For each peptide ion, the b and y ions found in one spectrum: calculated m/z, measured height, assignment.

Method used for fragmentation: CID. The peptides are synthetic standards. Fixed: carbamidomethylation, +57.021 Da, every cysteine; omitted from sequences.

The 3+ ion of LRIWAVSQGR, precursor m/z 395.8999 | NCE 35
(370.234,100.00) (b6(2+));
(447.231,87.65) (y4);
(640.393,26.32) (b5);
(273.653,21.96) (y5(2+));
(224.119,18.92) (y4(2+));
(320.700,16.25) (b5(2+));
(360.199,13.81) (y3);
(413.750,13.45) (b7(2+));
(546.299,10.80) (y5);
(739.461,10.31) (b6);
(232.140,9.09) (y2);
(477.780,4.60) (b8(2+));
(285.182,3.95) (b4(2+));
(569.356,3.43) (b4);
(309.172,1.59) (y6(2+));
(617.337,1.51) (y6);
(383.277,1.05) (b3);
(180.603,0.92) (y3(2+));
(192.142,0.87) (b3(2+));
(175.119,0.60) (y1);
(270.192,0.59) (b2);
(826.493,0.52) (b7);
(458.754,0.26) (y8(2+));
(506.290,0.16) (b9(2+));
(402.212,0.11) (y7(2+))

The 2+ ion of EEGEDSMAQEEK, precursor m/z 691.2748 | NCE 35
(604.294,100.00) (y5);
(937.393,82.91) (y8);
(822.366,61.28) (y7);
(533.257,59.57) (y4);
(735.334,43.58) (y6);
(405.198,36.01) (y3);
(1123.457,29.91) (y10);
(562.232,20.42) (y10(2+));
(276.155,12.92) (y2);
(977.352,7.73) (b9);
(1106.394,6.60) (b10);
(560.183,6.48) (b5);
(259.092,6.33) (b2);
(778.256,5.65) (b7);
(849.293,5.19) (b8);
(1235.437,4.50) (b11);
(445.157,4.17) (b4);
(1066.436,3.63) (y9);
(626.754,3.12) (y11(2+));
(647.216,2.49) (b6);
(316.114,1.01) (b3);
(1252.500,0.27) (y11);
(469.200,0.23) (y8(2+))

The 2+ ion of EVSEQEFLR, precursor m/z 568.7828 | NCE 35
(435.271,100.00) (y3);
(454.727,93.46) (y7(2+));
(692.373,85.69) (y5);
(908.447,73.24) (y7);
(288.203,66.02) (y2);
(175.119,22.22) (y1);
(564.314,18.47) (y4);
(229.118,13.45) (b2);
(821.415,13.33) (y6);
(411.211,9.99) (y6(2+));
(346.690,9.05) (y5(2+));
(962.447,6.38) (b8);
(849.362,4.87) (b7);
(702.294,4.41) (b6);
(504.261,3.72) (y8(2+));
(316.150,1.49) (b3);
(1007.516,0.32) (y8);
(573.251,0.20) (b5)

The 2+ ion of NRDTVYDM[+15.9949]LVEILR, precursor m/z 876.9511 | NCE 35
(741.879,100.00) (y12(2+));
(864.385,14.77) (b7);
(733.353,7.09) (b12(2+));
(889.518,6.08) (y7);
(1367.724,2.39) (y11);
(749.358,2.16) (b6);
(401.287,2.09) (y3);
(1352.615,1.93) (b11);
(612.290,1.73) (b10(2+));
(386.178,1.52) (b3);
(586.294,1.32) (b5);
(1167.608,1.29) (y9);
(1482.751,1.27) (y12);
(530.330,1.04) (y4);
(1223.573,1.00) (b10);
(1004.544,0.95) (y8);
(487.226,0.86) (b4);
(1011.420,0.73) (b8);
(1578.783,0.73) (b13);
(1124.504,0.69) (b9);
(271.151,0.69) (b2);
(629.398,0.65) (y5);
(1465.699,0.64) (b12);
(584.308,0.54) (y9(2+));
(288.203,0.50) (y2);
(1266.676,0.46) (y10);
(506.214,0.35) (b8(2+));
(502.776,0.33) (y8(2+));
(684.366,0.33) (y11(2+));
(445.262,0.16) (y7(2+))

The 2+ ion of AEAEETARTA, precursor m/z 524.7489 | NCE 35
(480.225,100.00) (b9(2+));
(858.395,74.51) (b8);
(848.411,68.51) (y8);
(201.087,48.73) (b2);
(648.331,45.29) (y6);
(519.289,41.60) (y5);
(418.241,41.04) (y4);
(347.204,34.35) (y3);
(191.103,33.03) (y2);
(424.709,32.52) (y8(2+));
(429.701,28.61) (b8(2+));
(777.374,27.22) (y7);
(401.167,25.81) (b4);
(272.124,16.87) (b3);
(631.257,16.41) (b6);
(702.294,14.14) (b7);
(489.230,7.53) (y9(2+));
(324.669,3.07) (y6(2+));
(959.443,1.17) (b9);
(389.190,1.10) (y7(2+));
(977.453,0.87) (y9)